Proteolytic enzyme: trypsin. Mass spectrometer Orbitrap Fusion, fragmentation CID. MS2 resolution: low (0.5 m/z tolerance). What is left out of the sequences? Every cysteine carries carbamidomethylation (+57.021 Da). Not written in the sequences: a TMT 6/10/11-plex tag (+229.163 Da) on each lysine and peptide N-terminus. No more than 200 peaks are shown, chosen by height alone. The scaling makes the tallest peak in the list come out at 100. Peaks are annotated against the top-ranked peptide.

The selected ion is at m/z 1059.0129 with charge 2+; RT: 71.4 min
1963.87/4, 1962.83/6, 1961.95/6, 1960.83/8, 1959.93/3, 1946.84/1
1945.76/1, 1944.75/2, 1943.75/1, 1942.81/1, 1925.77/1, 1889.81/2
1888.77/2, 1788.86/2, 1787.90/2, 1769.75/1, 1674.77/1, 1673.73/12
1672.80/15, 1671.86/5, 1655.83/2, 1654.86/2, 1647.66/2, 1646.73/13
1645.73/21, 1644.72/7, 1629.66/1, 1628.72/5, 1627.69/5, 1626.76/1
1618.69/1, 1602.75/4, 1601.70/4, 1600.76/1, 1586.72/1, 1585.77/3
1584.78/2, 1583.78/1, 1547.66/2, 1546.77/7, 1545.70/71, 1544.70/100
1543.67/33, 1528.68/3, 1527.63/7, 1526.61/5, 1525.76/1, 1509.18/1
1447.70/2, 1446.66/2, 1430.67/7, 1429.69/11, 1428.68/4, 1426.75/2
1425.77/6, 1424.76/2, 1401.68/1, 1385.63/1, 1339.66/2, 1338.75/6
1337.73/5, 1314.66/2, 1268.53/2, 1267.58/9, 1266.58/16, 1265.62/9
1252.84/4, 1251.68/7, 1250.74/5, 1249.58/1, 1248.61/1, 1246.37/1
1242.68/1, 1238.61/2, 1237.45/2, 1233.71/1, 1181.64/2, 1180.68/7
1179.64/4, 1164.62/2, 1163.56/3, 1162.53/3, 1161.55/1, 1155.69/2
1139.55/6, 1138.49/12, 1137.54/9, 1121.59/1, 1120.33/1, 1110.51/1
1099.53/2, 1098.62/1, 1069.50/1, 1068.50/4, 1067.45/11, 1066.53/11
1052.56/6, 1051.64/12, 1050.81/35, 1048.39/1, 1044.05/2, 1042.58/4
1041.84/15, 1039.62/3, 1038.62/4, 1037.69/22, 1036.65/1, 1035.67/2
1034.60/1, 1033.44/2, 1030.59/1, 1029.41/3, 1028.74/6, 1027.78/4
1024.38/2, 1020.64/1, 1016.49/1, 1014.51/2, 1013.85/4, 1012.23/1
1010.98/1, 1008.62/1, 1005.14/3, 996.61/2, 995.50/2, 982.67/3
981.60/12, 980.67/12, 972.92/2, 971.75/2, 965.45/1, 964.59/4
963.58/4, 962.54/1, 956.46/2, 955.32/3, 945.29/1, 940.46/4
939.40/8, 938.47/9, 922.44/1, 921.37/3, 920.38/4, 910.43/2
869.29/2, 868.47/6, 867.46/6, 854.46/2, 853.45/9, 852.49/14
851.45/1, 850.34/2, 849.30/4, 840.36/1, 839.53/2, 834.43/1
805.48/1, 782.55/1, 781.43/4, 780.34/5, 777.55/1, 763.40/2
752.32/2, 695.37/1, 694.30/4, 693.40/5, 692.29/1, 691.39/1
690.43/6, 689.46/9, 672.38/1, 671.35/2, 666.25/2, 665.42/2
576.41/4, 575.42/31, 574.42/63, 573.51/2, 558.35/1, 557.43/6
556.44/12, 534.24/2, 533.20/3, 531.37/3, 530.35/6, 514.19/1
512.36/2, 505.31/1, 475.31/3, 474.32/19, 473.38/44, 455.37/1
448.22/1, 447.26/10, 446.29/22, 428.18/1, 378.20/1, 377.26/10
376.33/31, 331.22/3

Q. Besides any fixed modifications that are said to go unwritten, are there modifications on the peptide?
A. Negative.

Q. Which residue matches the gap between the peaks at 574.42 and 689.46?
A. The two peaks differ by 115.04; this matches aspartate (D), residue mass 115.03.

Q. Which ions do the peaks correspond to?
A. 331.22 -> b1 | 376.33 -> y1 | 377.26 -> y1+i | 446.29 -> b2 | 473.38 -> y2 | 474.32 -> y2+i | 533.20 -> b3 | 534.24 -> b3+i | 556.44 -> y3-H2O | 574.42 -> y3 | 575.42 -> y3+i | 665.42 -> a4 | 671.35 -> y4-H2O | 689.46 -> y4 | 693.40 -> b4 | 780.34 -> b5 | 852.49 -> y5 | 853.45 -> y5+i | 867.46 -> b6 | 920.38 -> b7-H2O | 921.37 -> b7-H2O+i | 938.47 -> b7 | 963.58 -> y6-NH3 | 980.67 -> y6 | 1051.64 -> y7 | 1052.56 -> y7+i | 1066.53 -> b8 | 1137.54 -> b9 | 1179.64 -> y8 | 1250.74 -> y9 | 1265.62 -> b10 | 1337.73 -> y10 | 1428.68 -> b11 | 1526.61 -> b12-NH3 | 1543.67 -> b12 | 1627.69 -> b13-NH3 | 1628.72 -> b13-NH3+i | 1644.72 -> b13 | 1654.86 -> y13-NH3 | 1655.83 -> y13-NH3+i | 1671.86 -> y13

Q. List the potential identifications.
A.
1) TDSCSSAQAQYDTPK: 99%

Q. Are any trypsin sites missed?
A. No site was missed.

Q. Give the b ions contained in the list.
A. b1, b2, b3, b4, b5, b6, b7, b8, b9, b10, b11, b12 and b13.